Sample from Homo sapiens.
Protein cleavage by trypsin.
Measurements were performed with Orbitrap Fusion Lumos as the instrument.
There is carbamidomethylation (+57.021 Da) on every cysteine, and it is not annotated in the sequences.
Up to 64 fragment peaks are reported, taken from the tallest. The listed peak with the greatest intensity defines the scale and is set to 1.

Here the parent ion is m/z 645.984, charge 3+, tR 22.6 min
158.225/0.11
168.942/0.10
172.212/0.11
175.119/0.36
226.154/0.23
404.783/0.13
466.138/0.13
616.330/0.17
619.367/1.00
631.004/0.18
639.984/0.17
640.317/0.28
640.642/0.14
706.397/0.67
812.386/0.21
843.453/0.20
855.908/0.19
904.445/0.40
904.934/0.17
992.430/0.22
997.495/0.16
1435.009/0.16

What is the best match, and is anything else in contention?
#1 KPSPQDSHDTHSPPHLR - near certain

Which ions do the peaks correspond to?
175.12	y_1
226.15	b_2
619.37	y_5
639.98	parent-H2O 3+
640.32	parent-NH3 3+
706.40	y_6
812.39	y_14 2+
843.45	y_7
855.91	y_15 2+
904.45	y_16 2+
992.43	b_9

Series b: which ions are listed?
b2 and b9.

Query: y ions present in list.
y1, y5, y6, y7, y14, y15 and y16.